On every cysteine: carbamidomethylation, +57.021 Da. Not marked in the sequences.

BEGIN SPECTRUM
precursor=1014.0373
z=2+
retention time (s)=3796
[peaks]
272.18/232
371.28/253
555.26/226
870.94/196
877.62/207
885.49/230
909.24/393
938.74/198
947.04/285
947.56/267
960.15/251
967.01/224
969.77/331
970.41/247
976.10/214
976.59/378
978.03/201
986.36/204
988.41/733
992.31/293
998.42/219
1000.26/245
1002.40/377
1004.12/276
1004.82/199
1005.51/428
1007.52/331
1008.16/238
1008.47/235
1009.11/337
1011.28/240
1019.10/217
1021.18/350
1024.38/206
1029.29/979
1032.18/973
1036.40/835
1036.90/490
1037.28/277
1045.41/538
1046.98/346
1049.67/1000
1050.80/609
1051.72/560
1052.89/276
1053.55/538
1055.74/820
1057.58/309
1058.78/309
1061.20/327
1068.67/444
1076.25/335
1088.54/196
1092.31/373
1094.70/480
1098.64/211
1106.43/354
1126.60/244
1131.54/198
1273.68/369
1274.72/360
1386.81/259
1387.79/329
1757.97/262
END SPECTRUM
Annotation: 272.18: y2 +PR; 371.28: y3 +V; 555.26: y5 +AL; 1126.60: y10; 1273.68: y11 +F; 1386.81: y12 +I; 1004.82: parent-H2O^2; 1274.72: y11 M+1
Sequence: QAAPCIIFLDEVDALVPR
Est. probability: 90%
Modifications: only the fixed ones
Formula: C91H147N23O27S
Monoisotopic mass: 2026.0557 Da
Intensity explained: 9%
Bond coverage: 6 of 17
Protein: AAA family ATPase, CDC48 subfamily (Nmar_0011, A9A502)
Residues: 541-558
Taxon: Nitrosopumilus maritimus

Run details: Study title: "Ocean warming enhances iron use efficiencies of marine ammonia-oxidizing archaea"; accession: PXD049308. Source species: Nitrosopumilus maritimus SCM1. Peptides were produced with trypsin as the protease. The instrument was Orbitrap Fusion. MS2 resolution: low (0.5 m/z tolerance).